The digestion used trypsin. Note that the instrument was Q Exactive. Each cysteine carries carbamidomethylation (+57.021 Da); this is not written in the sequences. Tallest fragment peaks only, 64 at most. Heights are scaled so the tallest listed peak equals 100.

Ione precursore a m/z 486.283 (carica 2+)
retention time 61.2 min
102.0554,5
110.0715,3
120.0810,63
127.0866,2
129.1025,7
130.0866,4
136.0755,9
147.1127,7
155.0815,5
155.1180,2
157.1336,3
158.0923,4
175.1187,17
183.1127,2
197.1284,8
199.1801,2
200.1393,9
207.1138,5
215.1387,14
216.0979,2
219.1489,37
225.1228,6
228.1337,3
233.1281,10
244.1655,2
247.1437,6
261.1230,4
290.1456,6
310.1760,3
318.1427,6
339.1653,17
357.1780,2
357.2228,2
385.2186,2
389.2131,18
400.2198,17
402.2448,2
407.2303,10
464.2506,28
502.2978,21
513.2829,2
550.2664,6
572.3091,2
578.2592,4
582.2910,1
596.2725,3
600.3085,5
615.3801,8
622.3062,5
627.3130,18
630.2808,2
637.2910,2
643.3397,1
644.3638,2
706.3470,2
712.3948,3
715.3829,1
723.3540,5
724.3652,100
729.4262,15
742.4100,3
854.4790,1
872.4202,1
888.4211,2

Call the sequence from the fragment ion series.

Taking the precursor at m/z 486.283 with its charge of 2+, we get a neutral mass of 970.551 Da.

Reading from the C-terminal end, the y series starts at water plus a proton (19.018):
y1 175.1187: +156.1009 = R
y2 290.1456: +115.0269 = D
y3 389.2131: +99.0675 = V
y4 502.2978: +113.0847 = L/I
y5 615.3801: +113.0823 = L/I
y6 729.4262: +114.0461 = N
Last y ion to MH+: 242.13 = a gap, perhaps E + L/I, or K + N

Result: (242.13 Da)NLLVDR, incomplete where a mass is shown. L = Leu or Ile.

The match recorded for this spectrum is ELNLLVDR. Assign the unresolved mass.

242.13: EL, 242.127 by calculation
The peptide's calculated mass is 970.545 Da.

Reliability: 0.90
Marked peaks:
m/z 175.1187: y1
m/z 290.1456: y2
m/z 389.2131: y3
m/z 502.2978: y4
m/z 615.3801: y5
m/z 729.4262: y6
m/z 357.1780: b3
m/z 158.0923: y1-NH3
m/z 712.3948: y6-NH3
m/z 225.1228: b2-H2O
m/z 339.1653: b3-H2O
m/z 102.0554: a1
m/z 215.1387: a2
Likely also present: VFPYGPYK/2 at m/z 485.75, with y1 147.1127, b2 247.1437, y2 310.1760, y3 407.2303, y4 464.2506, y5 627.3130, y6 724.3652